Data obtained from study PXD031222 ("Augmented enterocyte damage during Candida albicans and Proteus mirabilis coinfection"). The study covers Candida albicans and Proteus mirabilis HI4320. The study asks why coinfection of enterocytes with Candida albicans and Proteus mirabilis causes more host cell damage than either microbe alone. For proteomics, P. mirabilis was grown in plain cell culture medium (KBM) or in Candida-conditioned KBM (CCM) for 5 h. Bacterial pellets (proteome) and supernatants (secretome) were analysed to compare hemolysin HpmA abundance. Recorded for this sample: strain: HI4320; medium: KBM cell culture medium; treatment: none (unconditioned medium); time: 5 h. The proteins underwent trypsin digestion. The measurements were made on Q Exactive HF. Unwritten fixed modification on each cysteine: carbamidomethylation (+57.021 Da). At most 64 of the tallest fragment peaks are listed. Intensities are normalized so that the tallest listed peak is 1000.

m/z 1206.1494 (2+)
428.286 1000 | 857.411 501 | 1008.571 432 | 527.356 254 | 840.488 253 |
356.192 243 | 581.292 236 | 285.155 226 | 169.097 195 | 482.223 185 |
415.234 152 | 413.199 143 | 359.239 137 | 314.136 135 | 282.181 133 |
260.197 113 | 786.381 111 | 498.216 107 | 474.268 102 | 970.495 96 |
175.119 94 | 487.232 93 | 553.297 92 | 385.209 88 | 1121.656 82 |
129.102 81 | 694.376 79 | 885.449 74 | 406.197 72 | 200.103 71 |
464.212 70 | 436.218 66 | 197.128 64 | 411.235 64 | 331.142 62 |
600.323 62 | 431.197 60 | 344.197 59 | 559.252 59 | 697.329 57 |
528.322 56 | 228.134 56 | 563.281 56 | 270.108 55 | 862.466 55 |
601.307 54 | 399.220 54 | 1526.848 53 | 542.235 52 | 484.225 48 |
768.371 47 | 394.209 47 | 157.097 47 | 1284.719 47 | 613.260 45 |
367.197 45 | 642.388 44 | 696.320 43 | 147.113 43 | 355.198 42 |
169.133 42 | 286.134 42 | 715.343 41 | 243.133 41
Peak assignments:
a2 129.102
y1 147.113
b2 157.097
internal PA 169.097
internal VP-CO 169.133
internal VP 197.128
internal QA 200.103
internal VQ 228.134
internal IE 243.133
y2 260.197
internal LPA 282.181
b3 285.155
internal PTD 314.136
internal QAM 331.142
b4 356.192
internal PAPT 367.197
internal IEY 406.197
internal PTDV 413.199
y4 428.286
internal AMLD 431.197
internal PAPTD 482.223
b5 487.232
y5 527.356
internal PAPTDV 581.292
b7-H2O 697.329
b7 715.343
b8-H2O 768.371
b8 786.381
y8 840.488
b9 885.449
y10 1008.571
y11 1121.656
y12 1284.719
y14 1526.848
Ranked matches:
1. GVQAMLDAVIEYLPAPTDVPAIK	near certain
PTMs: none
From protein: Elongation factor G (fusA, B4EYV7)
Taxon: Proteus mirabilis
Precursor neutral mass: 2410.284 Da
Apparently also in the isolation window: EANNLGIPVFAIVDTNSDPDGIDYIIPGNDDAIR, 3+, precursor 1205.26. Ions: y1 175.119, y3 359.239, y4 474.268, y8 857.411, y9 970.495